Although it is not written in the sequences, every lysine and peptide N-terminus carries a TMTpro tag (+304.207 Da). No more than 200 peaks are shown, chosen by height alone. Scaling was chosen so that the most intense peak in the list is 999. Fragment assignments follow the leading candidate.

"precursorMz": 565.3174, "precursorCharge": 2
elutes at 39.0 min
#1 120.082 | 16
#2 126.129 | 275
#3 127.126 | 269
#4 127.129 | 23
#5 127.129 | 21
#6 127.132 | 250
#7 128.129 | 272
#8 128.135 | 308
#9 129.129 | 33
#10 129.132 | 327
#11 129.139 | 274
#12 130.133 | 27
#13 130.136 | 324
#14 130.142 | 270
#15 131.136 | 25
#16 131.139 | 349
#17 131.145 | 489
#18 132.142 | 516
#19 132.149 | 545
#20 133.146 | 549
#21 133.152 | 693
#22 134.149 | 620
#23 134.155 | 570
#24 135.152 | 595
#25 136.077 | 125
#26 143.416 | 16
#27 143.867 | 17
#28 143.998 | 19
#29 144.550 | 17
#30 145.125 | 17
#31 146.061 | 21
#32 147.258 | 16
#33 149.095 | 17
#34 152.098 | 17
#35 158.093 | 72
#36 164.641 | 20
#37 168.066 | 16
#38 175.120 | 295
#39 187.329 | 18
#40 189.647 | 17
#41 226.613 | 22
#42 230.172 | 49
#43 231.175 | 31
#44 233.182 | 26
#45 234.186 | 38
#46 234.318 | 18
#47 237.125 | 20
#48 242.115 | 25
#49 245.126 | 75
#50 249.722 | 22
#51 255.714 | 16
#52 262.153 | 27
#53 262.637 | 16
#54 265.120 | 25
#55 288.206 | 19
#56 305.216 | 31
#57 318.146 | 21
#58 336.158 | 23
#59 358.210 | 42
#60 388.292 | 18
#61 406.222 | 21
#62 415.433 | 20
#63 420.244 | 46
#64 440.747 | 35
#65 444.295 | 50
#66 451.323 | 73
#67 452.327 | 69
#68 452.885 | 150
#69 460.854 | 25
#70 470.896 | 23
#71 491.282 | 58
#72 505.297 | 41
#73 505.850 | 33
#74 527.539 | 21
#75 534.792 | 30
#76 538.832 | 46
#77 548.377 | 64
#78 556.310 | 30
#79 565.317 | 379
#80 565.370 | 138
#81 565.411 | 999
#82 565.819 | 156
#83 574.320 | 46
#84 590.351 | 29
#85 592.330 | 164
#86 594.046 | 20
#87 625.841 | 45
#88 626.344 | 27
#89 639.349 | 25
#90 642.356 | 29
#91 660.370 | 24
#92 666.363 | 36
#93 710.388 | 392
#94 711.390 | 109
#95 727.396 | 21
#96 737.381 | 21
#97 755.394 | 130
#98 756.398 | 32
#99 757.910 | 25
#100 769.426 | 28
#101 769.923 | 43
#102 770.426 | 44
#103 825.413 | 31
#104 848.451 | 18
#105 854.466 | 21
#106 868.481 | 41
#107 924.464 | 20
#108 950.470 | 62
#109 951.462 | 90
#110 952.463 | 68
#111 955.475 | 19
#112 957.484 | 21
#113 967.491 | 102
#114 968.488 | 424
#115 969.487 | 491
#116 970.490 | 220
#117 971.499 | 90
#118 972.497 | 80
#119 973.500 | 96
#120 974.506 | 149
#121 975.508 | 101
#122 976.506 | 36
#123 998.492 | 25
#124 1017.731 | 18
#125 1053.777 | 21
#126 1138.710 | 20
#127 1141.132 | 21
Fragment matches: y1 at 175.12, y2 at 262.15, y5 at 639.35, y6 at 710.39, b1 at 420.24, b2 at 491.28, b3 at 592.33, b4 at 755.39, b5 at 868.48, y1-NH3 at 158.09, y2-NH3 at 245.13, y3-NH3 at 358.21, b3-H2O at 574.32, b4-H2O at 737.38, a4 at 727.40, p-H2O++ at 556.31, p++ at 565.32, int ATY-H2O at 318.15, int ATY at 336.16, immonium Y at 136.08, cleaved tag at 305.22, reporter at 126.13, reporter at 127.13, reporter at 127.13, reporter at 127.13, reporter at 127.13, reporter at 128.13, reporter at 128.14, reporter at 129.13, reporter at 129.13, reporter at 129.14, reporter at 130.13, reporter at 130.14, reporter at 130.14, reporter at 131.14, reporter at 131.14, reporter at 131.15, reporter at 132.14, reporter at 132.15, reporter at 133.15, reporter at 133.15, reporter at 134.15, reporter at 134.16, reporter at 135.15, p++ M+1 at 565.82, y6 M+1 at 711.39, b4 M+1 at 756.40
Best match: DATYLSR (confident, 99%)
Elemental formula: C43[13C]7H81N11[15N]2O16
Mass error: +9.1 ppm
Bond coverage: 6 of 6
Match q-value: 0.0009
Precursor neutral mass: 1128.620 Da
Order not fixed by the main ion series: none

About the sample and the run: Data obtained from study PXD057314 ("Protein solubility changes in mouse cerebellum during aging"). Species sampled: Mus musculus. Recorded for this sample: run type: fraction series; material: cerebellum; fraction: 54. Digested with trypsin. Tandem mass spectra were obtained on Orbitrap Exploris 480 by means of HCD fragmentation.